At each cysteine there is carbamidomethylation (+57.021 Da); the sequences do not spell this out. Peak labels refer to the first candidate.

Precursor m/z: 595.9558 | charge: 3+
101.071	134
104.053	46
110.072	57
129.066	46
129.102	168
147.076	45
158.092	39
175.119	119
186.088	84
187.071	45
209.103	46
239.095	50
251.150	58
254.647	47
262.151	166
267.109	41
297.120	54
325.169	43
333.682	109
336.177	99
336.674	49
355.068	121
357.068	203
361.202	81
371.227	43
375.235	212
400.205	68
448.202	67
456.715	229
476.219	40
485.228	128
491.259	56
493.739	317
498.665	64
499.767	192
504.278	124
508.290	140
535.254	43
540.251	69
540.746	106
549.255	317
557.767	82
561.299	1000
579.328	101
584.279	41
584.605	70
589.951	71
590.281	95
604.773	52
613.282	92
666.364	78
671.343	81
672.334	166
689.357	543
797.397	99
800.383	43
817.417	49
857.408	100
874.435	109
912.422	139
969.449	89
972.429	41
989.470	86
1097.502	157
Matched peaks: 175.12 -> y1 +R, 262.15 -> y2 +S, 375.24 -> y3 +L, 504.28 -> y4 +E, 561.30 -> y5 +G, 689.36 -> y6 +Q, 817.42 -> y7 +Q, 874.44 -> y8 +G, 989.47 -> y9 +D, 371.23 -> b3 +KLE, 508.29 -> b4 +H, 254.65 -> b4^2, 579.33 -> b5 +A, 666.36 -> b6 +S, 333.68 -> b6^2, 797.40 -> b7 +M, 912.42 -> b8 +D, 456.72 -> b8^2, 969.45 -> b9 +G, 485.23 -> b9^2, 1097.50 -> b10 +Q, 549.26 -> b10^2, 613.28 -> b11^2 +Q, 158.09 -> y1-NH3, 671.34 -> y6-H2O, 672.33 -> y6-NH3, 336.18 -> y6-H2O^2, 336.67 -> y6-NH3^2, 800.38 -> y7-NH3, 400.21 -> y7-H2O^2, 857.41 -> y8-NH3, 972.43 -> y9-NH3, 491.26 -> b4-NH3, 325.17 -> b6-NH3^2, 448.20 -> b8-NH3^2, 476.22 -> b9-H2O^2, 540.25 -> b10-H2O^2, 540.75 -> b10-NH3^2, 604.77 -> b11-NH3^2, 589.95 -> precursor-H2O^3, 590.28 -> precursor-NH3^3, 186.09 -> int. GQ, 187.07 -> int. GE, 209.10 -> int. HA, 267.11 -> int. EH, 101.07 -> imm Q, 104.05 -> imm M, 110.07 -> imm H
Shortlist:
1. KLEHASMDGQQGELSR (0.99)
PTMs: none
Monoisotopic mass: 1784.8475 Da
Precursor error: -1.1 ppm
Bonds covered: 13 of 15
Precursor neutral mass: 1784.846 Da
Residues the ladder does not order: K1-E3

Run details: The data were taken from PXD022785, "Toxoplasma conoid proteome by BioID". Sample species: Toxoplasma gondii RH. Conditions of this sample: strain: RH Δku80 TATi; material: tachyzoites; treatment: biotin; dose: 150 µM; time: 24 h; medium: ED1 medium in human foreskin fibroblasts; extract: streptavidin pulldown. Digest: trypsin. The experiment used Q Exactive as its mass spectrometer.